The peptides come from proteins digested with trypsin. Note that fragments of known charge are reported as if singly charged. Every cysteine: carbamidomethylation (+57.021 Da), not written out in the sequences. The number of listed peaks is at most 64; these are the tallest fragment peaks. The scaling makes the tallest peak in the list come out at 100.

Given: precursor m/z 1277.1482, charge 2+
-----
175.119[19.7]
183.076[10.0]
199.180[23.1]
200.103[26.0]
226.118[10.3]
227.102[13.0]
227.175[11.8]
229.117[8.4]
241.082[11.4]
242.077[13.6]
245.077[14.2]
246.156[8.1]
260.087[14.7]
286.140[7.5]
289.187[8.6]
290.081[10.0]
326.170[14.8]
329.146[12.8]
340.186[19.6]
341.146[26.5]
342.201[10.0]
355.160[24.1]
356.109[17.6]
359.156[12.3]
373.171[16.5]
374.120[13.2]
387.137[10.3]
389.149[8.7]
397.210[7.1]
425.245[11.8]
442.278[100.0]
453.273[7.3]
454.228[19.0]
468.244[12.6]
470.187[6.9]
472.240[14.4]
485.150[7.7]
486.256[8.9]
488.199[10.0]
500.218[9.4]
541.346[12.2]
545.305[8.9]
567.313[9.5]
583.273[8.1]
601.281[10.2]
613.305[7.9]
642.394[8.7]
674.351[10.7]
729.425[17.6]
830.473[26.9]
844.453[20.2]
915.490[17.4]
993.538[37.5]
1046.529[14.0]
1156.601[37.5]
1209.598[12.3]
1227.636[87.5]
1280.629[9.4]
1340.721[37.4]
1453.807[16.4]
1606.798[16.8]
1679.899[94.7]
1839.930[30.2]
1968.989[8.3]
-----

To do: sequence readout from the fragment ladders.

Precursor neutral mass is 2552.282 Da (m/z 1277.1482, charge state 2+).

y series | from C-terminus | start H2O + H+ (19.018):
y1 175.119: +156.101 = R
y2 246.156: +71.037 = A
y4 442.278: +196.122 = possibly P + V (order not shown)
y5 541.346: +99.068 = V
y6 642.394: +101.048 = T
y7 729.425: +87.031 = S
y8 830.473: +101.048 = T
y9 993.538: +163.065 = Y
y10 1156.601: +163.063 = Y
y11 1227.636: +71.035 = A
y12 1340.721: +113.085 = L/I
y13 1453.807: +113.086 = L/I
y15 1679.899: +226.092 = possibly E + P (order not shown)
y16 1839.930: +160.031 = C(+57.02)
y17 1968.989: +129.059 = E
MH+ - last y ion: 584.30 = an unassigned stretch

b ladder, read from the N-terminal end, beginning with a proton (1.007):
b2 227.175: +226.168 = maybe L/I + L/I
b3 342.201: +115.026 = D
b5 486.256: +144.055 = possibly G + S (order not shown)

The complement of y 1968.989 lies 99.05 from b 486.256: V

Combined: [226.168 Da]D[144.055 Da]VEC[226.092 Da]LLAYYTSTV[196.122 Da]AR. These steps give only the mass of each gap. Any L could be I.

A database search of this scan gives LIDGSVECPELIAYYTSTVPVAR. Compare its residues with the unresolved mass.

226.168: LI, 226.168 by calculation
144.055: GS, 144.053 by calculation
226.092: PE, 226.095 by calculation
196.122: PV, 196.121 by calculation
Peptide mass: 2552.283 Da (calculated).

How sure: 99%
Peaks accounted for: 442.278 = y4; 1679.899 = y15; 1227.636 = y11; 993.538 = y9; 1156.601 = y10; 1340.721 = y12; 1839.930 = y16; 830.473 = y8; 199.180 = a2; 175.119 = y1; 340.186 = internal-PEL; 729.425 = y7; 373.171 = internal-IDGS; 1453.807 = y13; 260.087 = internal-DGS; 242.077 = internal-DGS-H2O; 227.102 = internal-PE; 468.244 = b5-H2O; 359.156 = internal-DGSV; 541.346 = y5; 227.175 = b2; 290.081 = internal-EC; 342.201 = b3; 567.313 = b6-H2O; 500.218 = internal-CPEL; 486.256 = b5; 389.149 = internal-VEC; 642.394 = y6; 229.117 = internal-ID; 1968.989 = y17; 246.156 = y2; 286.140 = internal-IDG; 453.273 = internal-PELI